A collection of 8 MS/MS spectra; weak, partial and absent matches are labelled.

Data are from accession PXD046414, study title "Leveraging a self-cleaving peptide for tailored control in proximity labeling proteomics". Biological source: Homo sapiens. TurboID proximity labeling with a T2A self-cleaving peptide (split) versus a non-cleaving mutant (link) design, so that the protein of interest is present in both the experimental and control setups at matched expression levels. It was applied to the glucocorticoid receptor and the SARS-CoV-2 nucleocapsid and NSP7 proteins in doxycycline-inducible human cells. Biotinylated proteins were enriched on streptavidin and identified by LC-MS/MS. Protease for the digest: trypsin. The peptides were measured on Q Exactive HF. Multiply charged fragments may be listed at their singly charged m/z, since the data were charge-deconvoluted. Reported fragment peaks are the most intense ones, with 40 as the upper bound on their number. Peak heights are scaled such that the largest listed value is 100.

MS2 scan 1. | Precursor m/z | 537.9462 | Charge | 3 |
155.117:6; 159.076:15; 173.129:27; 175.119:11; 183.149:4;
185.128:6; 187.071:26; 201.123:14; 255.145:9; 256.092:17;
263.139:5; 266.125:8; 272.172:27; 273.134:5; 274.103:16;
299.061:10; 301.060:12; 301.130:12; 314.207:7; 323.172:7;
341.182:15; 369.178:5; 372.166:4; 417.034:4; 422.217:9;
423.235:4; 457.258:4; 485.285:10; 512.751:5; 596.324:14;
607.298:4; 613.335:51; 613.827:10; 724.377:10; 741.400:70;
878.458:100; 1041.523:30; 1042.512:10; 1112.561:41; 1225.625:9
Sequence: ADSILAYHQQNVPR [confident, 99%]
PTMs: none
Observed mass: 1610.817 Da
What each peak is: a2 159.076, SI-CO internal 173.129, y1 175.119, LA internal 185.128, b2 187.071, SI internal 201.123, y2-NH3 255.145, b3-H2O 256.092, HQ internal 266.125, y2 272.172, YH-CO internal 273.134, b3 274.103, YH internal 301.130, SIL internal 314.207, b4-H2O 369.178, AYH internal 372.166, y4 485.285, y8-NH3^2+ 512.751, y6-NH3 724.377, y6 741.400, y7 878.458, y8 1041.523, y9 1112.561

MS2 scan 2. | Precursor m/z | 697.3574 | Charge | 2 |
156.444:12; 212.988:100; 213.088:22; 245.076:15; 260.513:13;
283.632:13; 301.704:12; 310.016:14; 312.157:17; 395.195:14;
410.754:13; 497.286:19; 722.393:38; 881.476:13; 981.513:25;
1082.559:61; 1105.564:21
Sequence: DPVTTGTPQPPQR [fairly confident, 90%]
PTMs: none
Observed mass: 1392.700 Da
What each peak is: b2 213.088, b3 312.157, b4-H2O 395.195, y4 497.286, y6 722.393, y9 981.513, y10 1082.559

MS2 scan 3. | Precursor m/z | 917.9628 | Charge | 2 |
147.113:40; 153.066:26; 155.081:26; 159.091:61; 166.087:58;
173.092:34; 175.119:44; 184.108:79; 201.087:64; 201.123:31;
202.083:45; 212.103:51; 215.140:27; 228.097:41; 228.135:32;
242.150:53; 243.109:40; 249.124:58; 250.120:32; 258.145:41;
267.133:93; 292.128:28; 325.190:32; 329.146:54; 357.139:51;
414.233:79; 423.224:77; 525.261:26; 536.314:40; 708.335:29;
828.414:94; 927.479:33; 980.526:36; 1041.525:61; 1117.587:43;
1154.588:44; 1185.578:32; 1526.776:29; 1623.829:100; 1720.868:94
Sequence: NPPSGDLLNVYELFEK [confident, 99%]
PTMs: none
Observed mass: 1833.911 Da
What each peak is: y1 147.113, a2 184.108, b2 212.103, LN internal 228.135, y2-H2O 258.145, b3-NH3 292.128, PSGD internal 357.139, y3 423.224, y4 536.314, y6 828.414, y7 927.479, y8 1041.525, y13 1526.776, y14 1623.829, y15 1720.868

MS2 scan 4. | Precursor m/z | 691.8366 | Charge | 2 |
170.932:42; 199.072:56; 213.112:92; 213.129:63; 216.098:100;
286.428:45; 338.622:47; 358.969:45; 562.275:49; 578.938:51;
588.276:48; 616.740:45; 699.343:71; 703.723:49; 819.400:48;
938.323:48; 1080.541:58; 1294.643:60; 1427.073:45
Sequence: NTSPQGVHNDVSK [fairly confident, 90%]
PTMs: none
Observed mass: 1381.659 Da
What each peak is: b2-NH3 199.072, b2 216.098, y5 562.275, y6 699.343, y10 1080.541

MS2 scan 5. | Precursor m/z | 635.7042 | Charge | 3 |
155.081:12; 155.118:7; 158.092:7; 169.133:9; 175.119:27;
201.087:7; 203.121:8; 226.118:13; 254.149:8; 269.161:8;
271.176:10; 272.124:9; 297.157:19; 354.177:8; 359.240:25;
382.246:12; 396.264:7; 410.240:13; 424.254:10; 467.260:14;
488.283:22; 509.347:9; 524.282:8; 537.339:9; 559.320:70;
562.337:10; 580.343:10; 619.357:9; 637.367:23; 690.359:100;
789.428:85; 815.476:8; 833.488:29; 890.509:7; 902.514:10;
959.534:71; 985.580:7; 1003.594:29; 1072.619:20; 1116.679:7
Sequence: LTYTMILNLLRVDALR [tentative, 60%] / none of these [tentative, 40%]
Observed mass: 1904.091 Da
What each peak is: y1-NH3 158.092, y1 175.119, y2-NH3 271.176, y3 359.240

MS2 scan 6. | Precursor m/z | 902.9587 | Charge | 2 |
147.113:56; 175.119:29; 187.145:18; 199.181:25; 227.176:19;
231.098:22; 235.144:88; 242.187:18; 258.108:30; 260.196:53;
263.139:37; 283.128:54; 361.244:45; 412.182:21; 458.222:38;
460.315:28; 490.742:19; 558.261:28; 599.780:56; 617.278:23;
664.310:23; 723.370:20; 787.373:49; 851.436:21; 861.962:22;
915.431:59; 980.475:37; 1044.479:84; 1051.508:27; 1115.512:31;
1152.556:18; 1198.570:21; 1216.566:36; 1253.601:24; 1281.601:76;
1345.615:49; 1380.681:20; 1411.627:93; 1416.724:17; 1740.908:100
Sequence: M[Oxidation]SRPEAVQEATEVTLK [confident, 98%]
PTMs: oxidation on M1
Observed mass: 1803.903 Da
What each peak is: y1 147.113, TE internal 231.098, y2-H2O 242.187, QE internal 258.108, y2 260.196, y3 361.244, b8^2+ 458.222, y4 460.315, b10^2+ 558.261, b11-H2O^2+ 599.780, b5 617.278, b12-H2O^2+ 664.310, b7 787.373, b8-CH4SO 851.436, b8 915.431, b9-CH4SO 980.475, b9 1044.479, b10 1115.512, b11 1216.566, b12-CH4SO 1281.601, b12 1345.615, b13-CH4SO 1380.681

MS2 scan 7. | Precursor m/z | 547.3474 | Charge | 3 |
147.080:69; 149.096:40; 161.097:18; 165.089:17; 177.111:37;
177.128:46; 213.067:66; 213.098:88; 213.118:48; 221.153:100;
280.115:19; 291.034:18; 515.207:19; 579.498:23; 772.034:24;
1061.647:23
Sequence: LLLTLPRSVLIVM[Oxidation]R [tentative, 60%] / none of these [tentative, 40%]
Observed mass: 1639.020 Da
What each peak is: no assignments

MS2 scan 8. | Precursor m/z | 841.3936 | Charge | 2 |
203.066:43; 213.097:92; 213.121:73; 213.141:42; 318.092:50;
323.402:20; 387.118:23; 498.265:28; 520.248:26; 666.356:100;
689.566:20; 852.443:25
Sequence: SDDSQPTVWPAHDVK [fairly confident, 90%]
PTMs: none
Observed mass: 1680.773 Da
What each peak is: b2 203.066, b3 318.092, b4-H2O 387.118, y4 498.265, PAHDV internal 520.248, y6 666.356